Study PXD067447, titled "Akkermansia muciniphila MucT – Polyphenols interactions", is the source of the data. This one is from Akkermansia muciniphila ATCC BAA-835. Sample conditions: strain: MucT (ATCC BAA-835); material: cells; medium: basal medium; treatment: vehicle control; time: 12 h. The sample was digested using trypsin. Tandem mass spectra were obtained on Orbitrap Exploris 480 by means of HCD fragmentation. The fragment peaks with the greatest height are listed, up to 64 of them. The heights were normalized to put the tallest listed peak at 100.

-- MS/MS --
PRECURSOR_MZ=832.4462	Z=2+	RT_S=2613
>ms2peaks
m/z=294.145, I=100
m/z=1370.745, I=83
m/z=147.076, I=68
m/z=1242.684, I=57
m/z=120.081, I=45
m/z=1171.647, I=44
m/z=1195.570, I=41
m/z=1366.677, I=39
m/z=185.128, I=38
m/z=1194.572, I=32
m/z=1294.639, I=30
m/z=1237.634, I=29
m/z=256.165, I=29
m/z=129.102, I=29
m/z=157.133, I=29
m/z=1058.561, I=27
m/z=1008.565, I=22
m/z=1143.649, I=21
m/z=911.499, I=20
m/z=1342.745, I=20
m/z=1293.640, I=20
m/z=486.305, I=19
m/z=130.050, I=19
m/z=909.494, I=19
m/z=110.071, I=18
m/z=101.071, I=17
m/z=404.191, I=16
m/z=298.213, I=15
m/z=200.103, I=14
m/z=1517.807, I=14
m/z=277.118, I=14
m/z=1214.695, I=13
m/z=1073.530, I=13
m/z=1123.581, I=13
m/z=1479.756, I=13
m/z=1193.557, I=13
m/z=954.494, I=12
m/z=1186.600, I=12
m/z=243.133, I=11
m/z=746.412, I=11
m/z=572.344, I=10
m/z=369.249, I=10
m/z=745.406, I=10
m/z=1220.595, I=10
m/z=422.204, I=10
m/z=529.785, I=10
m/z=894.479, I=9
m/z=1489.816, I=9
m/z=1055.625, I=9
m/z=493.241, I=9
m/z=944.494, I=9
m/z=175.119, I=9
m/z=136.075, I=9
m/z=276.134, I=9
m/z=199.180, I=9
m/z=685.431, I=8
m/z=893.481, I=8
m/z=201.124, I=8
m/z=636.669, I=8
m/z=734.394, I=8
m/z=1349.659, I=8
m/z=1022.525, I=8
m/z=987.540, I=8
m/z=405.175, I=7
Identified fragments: 101.071: Q immonium | 120.081: F immonium | 130.050: y1-17 | 147.076: y1 | 157.133: a2 | 185.128: b2 | 200.103: int(AQ) | 243.133: int(IE) | 276.134: y2-18 | 277.118: y2-17 | 294.145: y2 | 298.213: b3 | 404.191: y3-18 | 405.175: y3-17 | 422.204: y3 | 493.241: y4 | 529.785: b9^2 | 893.481: b8-18 | 894.479: b8-18+i | 909.494: y7 | 911.499: b8 | 1008.565: y8 | 1058.561: b9 | 1123.581: y9 | 1143.649: a10 | 1171.647: b10 | 1214.695: a11 | 1220.595: y10-17 | 1237.634: y10 | 1242.684: b11 | 1342.745: a12 | 1349.659: y11-17 | 1366.677: y11 | 1370.745: b12 | 1479.756: y12 | 1489.816: a13 | 1517.807: b13
Best match: ALIENDVRFLAQFQ (very strong)
PTMs: none
Calculated mass: 1662.8730 Da
Organism: Akkermansia muciniphila
Neutral mass: 1662.878 Da